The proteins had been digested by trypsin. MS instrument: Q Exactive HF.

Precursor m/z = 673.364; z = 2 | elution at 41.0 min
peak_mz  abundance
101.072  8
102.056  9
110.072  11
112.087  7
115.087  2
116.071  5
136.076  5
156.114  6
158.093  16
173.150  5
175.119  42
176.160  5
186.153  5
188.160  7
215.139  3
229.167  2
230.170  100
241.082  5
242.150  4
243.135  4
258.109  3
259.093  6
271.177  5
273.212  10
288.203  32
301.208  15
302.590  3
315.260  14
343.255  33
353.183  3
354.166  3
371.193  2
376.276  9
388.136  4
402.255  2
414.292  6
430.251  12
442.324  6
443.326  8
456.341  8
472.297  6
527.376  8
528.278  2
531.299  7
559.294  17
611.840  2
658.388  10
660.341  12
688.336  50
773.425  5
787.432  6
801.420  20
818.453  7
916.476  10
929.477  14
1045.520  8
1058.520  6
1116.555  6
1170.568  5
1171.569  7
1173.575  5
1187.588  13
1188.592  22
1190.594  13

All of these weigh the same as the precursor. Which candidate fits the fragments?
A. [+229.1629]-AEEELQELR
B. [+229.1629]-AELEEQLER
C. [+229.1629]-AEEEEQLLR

[+229.1629]-AEEELQELR (A).

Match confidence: 0.99
Interpreted peaks: 101.072 immonium Q; 102.056 immonium E; 112.087 immonium R-NH3; 158.093 y1-NH3; 175.119 y1; 215.139 int EL-CO; 230.170 tag ion; 241.082 int EE-H2O; 242.150 int LQ; 243.135 int EL; 258.109 int QE; 259.093 int EE; 271.177 y2-NH3; 273.212 a1; 288.203 y2; 301.208 b1; 353.183 int ELQ-H2O; 371.193 int ELQ; 388.136 int EEE; 402.255 a2; 430.251 b2; 528.278 y4-NH3; 531.299 a3; 559.294 b3; 658.388 y5; 660.341 a4; 688.336 b4; 773.425 a5; 787.432 y6; 801.420 b5; 916.476 y7; 929.477 b6; 1045.520 y8; 1058.520 b7